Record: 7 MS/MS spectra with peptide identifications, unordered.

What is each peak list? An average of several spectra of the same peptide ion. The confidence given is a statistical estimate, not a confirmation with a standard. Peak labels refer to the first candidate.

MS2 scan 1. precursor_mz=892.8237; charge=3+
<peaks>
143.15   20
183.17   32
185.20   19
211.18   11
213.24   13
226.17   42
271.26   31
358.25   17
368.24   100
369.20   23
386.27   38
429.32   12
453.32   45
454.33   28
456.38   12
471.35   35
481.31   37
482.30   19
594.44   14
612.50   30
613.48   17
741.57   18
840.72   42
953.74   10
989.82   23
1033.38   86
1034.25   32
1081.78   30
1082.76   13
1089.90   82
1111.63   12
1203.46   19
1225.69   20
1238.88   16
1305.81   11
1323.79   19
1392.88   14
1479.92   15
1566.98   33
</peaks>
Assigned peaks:
456.38: y(4)+
612.50: y(6)+
741.57: y(7)+
953.74: y(9)+
1081.78: y(11)+
1305.81: y(13)+
1392.88: y(14)+
1479.92: y(15)+
1566.98: y(16)+
989.82: y(20)++
1089.90: y(22)++
1203.46: y(25)++
1238.88: y(26)++
386.27: b(5)+
226.17: y(2)-H2O+
183.17: b(2)-H2O+
368.24: b(5)-H2O+
481.31: b(6)-H2O+
594.44: b(7)-H2O+
358.25: a(5)+
471.35: a(6)+
840.72: y(8)+ or y(17)++
1033.38: y(21)++ or b(22)++
369.20: b(5)-H2O+ isotope
Assignment: EAAGGIISNLALSSSSHGALVEVGVIPK
Conf.: 99%
Close rivals: n/a
Formula: C117H198N32O39 | Order taken from the database: E1-A2, I7-S8, N9-L12, S16-H17, G18-A19, L20-V21, V23-G24, V25-K28

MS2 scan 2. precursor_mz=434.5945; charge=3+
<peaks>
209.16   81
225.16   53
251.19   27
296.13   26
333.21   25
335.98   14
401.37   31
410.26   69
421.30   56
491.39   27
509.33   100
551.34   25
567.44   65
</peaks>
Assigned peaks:
567.44: y(5)+
296.13: b(3)+
410.26: b(4)+
509.33: b(5)+
491.39: b(5)-H2O+
Assignment: ASHNVLLHALVK
Conf.: 90%
Close rivals: n/a
Formula: C59H100N18O15 | Order taken from the database: A1-H3, H8-K12

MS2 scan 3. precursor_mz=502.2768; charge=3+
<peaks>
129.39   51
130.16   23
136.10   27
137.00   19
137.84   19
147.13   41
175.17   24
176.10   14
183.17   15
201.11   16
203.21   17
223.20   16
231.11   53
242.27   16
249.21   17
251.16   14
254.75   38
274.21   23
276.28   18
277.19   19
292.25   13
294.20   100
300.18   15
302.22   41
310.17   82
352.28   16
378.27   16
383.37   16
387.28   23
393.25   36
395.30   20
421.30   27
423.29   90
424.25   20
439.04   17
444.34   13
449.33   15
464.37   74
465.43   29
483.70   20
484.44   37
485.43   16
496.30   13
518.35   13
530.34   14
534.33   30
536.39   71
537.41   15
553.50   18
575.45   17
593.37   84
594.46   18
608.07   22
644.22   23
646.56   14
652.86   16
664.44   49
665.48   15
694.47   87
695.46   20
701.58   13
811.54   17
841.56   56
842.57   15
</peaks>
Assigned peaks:
147.13: y(1)+
294.20: y(2)+
393.25: y(3)+
464.37: y(4)+
593.37: y(5)+
694.47: y(6)+
841.56: y(7)+
421.30: y(7)++
310.17: b(3)+
423.29: b(4)+
536.39: b(5)+
664.44: b(6)+
811.54: b(7)+
277.19: y(2)-NH3+
518.35: b(5)-H2O+
395.30: a(4)+
424.25: b(4)+ isotope
465.43: y(4)+ isotope
537.41: b(5)+ isotope
594.46: y(5)+ isotope
665.48: b(6)+ isotope
695.46: y(6)+ isotope
842.57: y(7)+ isotope
Assignment: ATHLLQFTEAVFK
Conf.: 99%
Close rivals: n/a
Formula: C71H109N17O19 | Order taken from the database: A1-H3

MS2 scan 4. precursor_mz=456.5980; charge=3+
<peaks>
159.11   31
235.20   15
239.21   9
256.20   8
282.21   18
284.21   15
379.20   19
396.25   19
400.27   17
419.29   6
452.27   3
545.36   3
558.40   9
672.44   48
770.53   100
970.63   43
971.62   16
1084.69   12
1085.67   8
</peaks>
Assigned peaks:
770.53: y(6)+
970.63: y(8)+
1084.69: y(9)+
284.21: b(3)+
971.62: y(8)+ isotope
1085.67: y(9)+ isotope
Assignment: ALVNLSVVYHPR
Conf.: 90%
Close rivals: n/a
Formula: C63H102N18O16 | Order taken from the database: A1-V3, L5-S6, V7-R12

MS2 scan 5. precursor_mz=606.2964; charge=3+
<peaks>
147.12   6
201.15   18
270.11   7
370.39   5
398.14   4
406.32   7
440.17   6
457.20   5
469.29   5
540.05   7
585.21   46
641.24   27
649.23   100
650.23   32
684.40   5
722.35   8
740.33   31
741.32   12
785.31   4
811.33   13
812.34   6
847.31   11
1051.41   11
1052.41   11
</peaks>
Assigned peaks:
147.12: y(1)+
649.23: y(5)+
469.29: b(5)+
641.24: b(7)+
740.33: b(8)+
811.33: b(9)+
406.32: b(9)++
585.21: b(13)++
722.35: b(8)-H2O+
1051.41: b(12)-H2O+
1052.41: b(12)-NH3+
650.23: y(5)+ isotope
741.32: b(8)+ isotope
812.34: b(9)+ isotope
Assignment: DGAKPATVANGSVPEM(+15.99)EK
Conf.: 90%
Close rivals: n/a
Formula: C75H125N21O29S | Order taken from the database: D1-P5, A6-T7, N10-V13, P14-E17

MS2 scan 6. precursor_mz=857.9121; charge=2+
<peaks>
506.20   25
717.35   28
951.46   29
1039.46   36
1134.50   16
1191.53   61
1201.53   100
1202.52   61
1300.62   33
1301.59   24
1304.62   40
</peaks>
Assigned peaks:
717.35: y(7)+
951.46: y(9)+
1201.53: y(11)+
1300.62: y(12)+
1202.52: y(11)+ isotope
1301.59: y(12)+ isotope
Assignment: DDLAVYSSFLADPSSK
Conf.: 90%
Close rivals: n/a
Formula: C76H115N17O28 | Order taken from the database: D1-A4, Y6-S7, S8-F9, L10-K16

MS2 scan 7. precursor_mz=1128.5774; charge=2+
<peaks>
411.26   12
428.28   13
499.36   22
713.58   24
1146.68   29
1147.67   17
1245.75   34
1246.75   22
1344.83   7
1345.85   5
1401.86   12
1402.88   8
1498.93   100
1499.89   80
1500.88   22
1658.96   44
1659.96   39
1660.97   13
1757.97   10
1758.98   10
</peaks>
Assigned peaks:
713.58: y(7)+
1146.68: y(11)+
1245.75: y(12)+
1344.83: y(13)+
1401.86: y(14)+
1498.93: y(15)+
1658.96: y(16)+
1757.97: y(17)+
428.28: b(4)+
499.36: b(5)+
411.26: b(4)-NH3+
1147.67: y(11)+ isotope
1246.75: y(12)+ isotope
1345.85: y(13)+ isotope
1402.88: y(14)+ isotope
1499.89: y(15)+ isotope
1659.96: y(16)+ isotope
1758.98: y(17)+ isotope
Assignment: AQVEAVC(+57.02)PGVVSC(+57.02)ADILAVAAR
Conf.: 90%
Close rivals: n/a
Formula: C95H162N28O31S2 | Organism: Zea mays | Order taken from the database: A1-E4, S12-D15, I16-R22

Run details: The sample was obtained from Zea mays. Fragmented using HCD. Fragment m/z values are accurate only to about 0.5.